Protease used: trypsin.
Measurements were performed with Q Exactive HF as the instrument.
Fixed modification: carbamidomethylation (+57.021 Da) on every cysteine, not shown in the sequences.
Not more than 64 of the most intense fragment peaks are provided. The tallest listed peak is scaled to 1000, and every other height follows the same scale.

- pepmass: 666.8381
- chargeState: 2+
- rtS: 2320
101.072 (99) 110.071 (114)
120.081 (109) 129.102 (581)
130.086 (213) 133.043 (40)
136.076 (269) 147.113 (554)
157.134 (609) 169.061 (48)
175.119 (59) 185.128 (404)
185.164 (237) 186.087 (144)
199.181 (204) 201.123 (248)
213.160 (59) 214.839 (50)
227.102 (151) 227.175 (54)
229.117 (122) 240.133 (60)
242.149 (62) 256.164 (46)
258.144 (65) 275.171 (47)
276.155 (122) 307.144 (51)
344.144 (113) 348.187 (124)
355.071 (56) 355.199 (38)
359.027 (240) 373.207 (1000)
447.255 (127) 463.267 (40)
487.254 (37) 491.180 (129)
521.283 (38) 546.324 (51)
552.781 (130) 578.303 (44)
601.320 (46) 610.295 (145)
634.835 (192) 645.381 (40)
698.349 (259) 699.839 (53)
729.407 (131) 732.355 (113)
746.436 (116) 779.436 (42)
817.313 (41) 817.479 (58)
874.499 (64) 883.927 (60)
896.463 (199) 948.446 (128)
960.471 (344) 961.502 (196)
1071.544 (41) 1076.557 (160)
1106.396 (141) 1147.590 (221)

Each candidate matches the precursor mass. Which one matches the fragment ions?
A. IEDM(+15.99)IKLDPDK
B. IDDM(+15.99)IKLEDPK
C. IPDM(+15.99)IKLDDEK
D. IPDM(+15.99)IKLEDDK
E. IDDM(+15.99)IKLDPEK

Selected: E, IDDM(+15.99)IKLDPEK.

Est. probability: 99%
Labelled peaks: 147.113 = y1, 276.155 = y2, 373.207 = y3, 601.320 = y5, 729.407 = y6, 552.781 = y9++, 610.295 = y10++, 229.117 = b2, 344.144 = b3, 491.180 = b4, 732.355 = b6, 960.471 = b8, 129.102 = y1-H2O, 130.086 = y1-NH3, 258.144 = y2-H2O, 355.199 = y3-H2O, 896.463 = b8-CH4SO, 201.123 = a2, 634.835 = parent-CH4SO++
Further peaks fit a co-eluting peptide: AIADSGATVVVSGGK, charge 2, m/z 666.36; its peaks: 185.128 = b2, 256.164 = b3, 348.187 = y4, 447.255 = y5, 546.324 = y6, 746.436 = y8, 817.479 = y9, 874.499 = y10, 1076.557 = y12, 1147.590 = y13